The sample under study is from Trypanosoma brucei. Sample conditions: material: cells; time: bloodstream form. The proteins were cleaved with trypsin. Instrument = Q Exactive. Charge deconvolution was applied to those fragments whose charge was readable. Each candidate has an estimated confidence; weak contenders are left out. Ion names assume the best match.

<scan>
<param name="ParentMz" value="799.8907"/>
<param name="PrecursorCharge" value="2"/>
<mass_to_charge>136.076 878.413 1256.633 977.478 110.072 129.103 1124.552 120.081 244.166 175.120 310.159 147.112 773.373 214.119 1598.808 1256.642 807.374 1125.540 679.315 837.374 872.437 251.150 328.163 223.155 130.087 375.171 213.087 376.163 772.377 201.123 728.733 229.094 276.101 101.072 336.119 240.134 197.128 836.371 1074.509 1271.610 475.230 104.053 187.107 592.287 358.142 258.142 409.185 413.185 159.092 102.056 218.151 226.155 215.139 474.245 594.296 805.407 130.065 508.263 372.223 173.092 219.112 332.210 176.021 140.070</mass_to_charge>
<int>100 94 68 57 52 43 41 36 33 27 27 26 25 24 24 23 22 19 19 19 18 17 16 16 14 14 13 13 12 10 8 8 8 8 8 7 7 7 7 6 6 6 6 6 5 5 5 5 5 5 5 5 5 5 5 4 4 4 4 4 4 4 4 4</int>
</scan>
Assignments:
175.120,y1 +R
592.287,y5
679.315,y6 +S
807.374,y7 +Q
878.413,y8 +A
977.478,y9 +V
1124.552,y10 +F
1271.610,y11 +F
214.119,b2 +VN
328.163,b3 +N
475.230,b4 +F
376.163,int. NNF
409.185,int. NFF
101.072,immonium Q
120.081,immonium F
First choice: VNNFFVAQSC(pam)TAAR (70%)
Neutral mass: 1597.767 Da